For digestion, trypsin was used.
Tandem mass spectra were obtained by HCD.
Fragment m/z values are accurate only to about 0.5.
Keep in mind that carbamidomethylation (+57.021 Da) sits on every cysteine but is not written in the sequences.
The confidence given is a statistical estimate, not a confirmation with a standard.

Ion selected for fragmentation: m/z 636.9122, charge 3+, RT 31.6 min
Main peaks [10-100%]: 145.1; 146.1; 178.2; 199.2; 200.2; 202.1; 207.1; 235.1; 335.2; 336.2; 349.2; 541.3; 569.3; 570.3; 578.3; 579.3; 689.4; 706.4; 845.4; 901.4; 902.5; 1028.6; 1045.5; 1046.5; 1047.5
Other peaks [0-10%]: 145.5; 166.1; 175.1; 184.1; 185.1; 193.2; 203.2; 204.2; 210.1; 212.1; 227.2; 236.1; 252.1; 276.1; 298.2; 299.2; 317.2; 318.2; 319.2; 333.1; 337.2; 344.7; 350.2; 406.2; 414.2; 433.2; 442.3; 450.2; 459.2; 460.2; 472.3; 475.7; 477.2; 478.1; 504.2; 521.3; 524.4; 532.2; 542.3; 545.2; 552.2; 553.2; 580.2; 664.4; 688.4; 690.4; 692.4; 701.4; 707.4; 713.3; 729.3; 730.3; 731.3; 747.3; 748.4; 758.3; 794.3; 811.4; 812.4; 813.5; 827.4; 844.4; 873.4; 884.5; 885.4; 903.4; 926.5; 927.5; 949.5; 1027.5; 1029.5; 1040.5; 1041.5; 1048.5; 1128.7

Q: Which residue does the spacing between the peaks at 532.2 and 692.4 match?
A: They sit 160.2 apart, and that matches cysteine (C) with carbamidomethylation (residue mass 160.0).

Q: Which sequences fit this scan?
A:
1. FSCHCYQGYQGADCR (0.99)

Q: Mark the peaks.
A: [(175.1, "y1"), (207.1, "a2"), (235.1, "b2"), (318.2, "y2-NH3"), (335.2, "y2"), (450.2, "y3"), (521.3, "y4"), (532.2, "b4"), (578.3, "y5"), (579.3, "y5 iso1"), (688.4, "y6-H2O"), (689.4, "y11^2 or y6-NH3"), (692.4, "b5"), (706.4, "y6"), (707.4, "y6 iso1"), (926.5, "y8"), (927.5, "y8 iso1"), (1040.5, "b8")]